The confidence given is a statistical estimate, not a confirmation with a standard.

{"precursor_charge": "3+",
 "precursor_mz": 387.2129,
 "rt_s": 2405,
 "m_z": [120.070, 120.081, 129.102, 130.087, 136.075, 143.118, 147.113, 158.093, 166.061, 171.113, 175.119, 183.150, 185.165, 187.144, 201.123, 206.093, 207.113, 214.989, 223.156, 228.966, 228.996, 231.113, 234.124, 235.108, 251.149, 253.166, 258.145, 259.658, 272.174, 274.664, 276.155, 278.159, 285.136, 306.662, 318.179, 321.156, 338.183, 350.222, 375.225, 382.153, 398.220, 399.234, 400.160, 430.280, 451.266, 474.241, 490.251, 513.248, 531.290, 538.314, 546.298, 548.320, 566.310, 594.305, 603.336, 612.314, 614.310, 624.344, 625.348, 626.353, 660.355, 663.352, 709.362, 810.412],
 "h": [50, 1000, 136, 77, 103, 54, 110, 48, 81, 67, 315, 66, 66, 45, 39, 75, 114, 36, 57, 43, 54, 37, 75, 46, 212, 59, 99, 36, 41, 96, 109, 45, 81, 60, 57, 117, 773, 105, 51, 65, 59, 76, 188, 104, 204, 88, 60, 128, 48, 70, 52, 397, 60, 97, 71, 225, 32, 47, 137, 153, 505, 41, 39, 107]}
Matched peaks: 175.119 is y1 +R; 338.183 is y2 +Y; 451.266 is y3 +I; 548.320 is y4 +P; 274.664 is y4++; 663.352 is y5 +D; 810.412 is y6 +F; 474.241 is y7++ +H; 350.222 is b3 +VLH; 612.314 is b5 +FD; 306.662 is b5++; 709.362 is b6 +P; 158.093 is y1-NH3; 321.156 is y2-NH3; 531.290 is y4-NH3; 594.305 is b5-H2O; 185.165 is a2; 223.156 is internal LH-CO; 251.149 is internal LH; 285.136 is internal HF; 398.220 is internal LHF; 400.160 is internal HFD; 513.248 is internal LHFD; 120.081 is imm F; 136.075 is imm Y
Best match: VLHFDPIYR, very strong
Mods: none
Monoisotopic mass: 1158.6186 Da
Precursor error: -1.5 ppm
Bond coverage: 7 of 8
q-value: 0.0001
Neutral mass: 1158.617 Da

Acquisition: Experimental condition: organism: Metallosphaera javensis; material: whole cells; treatment: none (host monoculture). Proteolysis: trypsin. Measured on Orbitrap Exploris 480 (HCD).